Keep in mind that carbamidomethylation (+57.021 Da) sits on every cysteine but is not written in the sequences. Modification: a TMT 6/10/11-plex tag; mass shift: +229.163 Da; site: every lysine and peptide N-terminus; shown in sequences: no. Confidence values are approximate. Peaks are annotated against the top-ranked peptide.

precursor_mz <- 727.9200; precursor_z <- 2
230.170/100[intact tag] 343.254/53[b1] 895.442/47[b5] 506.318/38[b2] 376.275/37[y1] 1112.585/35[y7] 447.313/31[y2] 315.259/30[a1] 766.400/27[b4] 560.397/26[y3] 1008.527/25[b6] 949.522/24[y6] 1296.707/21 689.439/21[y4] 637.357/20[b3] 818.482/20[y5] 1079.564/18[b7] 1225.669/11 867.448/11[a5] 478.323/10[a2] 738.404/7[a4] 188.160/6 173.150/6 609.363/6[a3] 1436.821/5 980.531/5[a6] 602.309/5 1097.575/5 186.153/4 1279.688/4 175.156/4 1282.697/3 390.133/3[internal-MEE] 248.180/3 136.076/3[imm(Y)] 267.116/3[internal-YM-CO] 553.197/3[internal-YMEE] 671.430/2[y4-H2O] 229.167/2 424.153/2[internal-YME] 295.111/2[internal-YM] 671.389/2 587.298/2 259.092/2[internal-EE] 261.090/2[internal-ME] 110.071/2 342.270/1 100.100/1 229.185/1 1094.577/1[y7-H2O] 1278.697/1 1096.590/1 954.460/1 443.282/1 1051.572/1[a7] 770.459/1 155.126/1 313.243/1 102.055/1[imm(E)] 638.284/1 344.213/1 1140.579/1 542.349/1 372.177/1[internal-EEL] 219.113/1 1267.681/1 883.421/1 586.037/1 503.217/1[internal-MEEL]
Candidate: LYMEELAK, probability 0.99
PTMs: only the fixed ones; Elemental formula: C61[13C]8H113N11[15N]2O18S; Precursor mass error: -0.1 ppm; Bond coverage: 7 of 7; Precursor neutral mass: 1453.825 Da

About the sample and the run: Species: Staphylococcus aureus. Recorded for this sample: tmt mix: ticagrelor doses and temperatures (2D thermal proteome profiling). Protease: trypsin. Acquisition instrument: Q Exactive.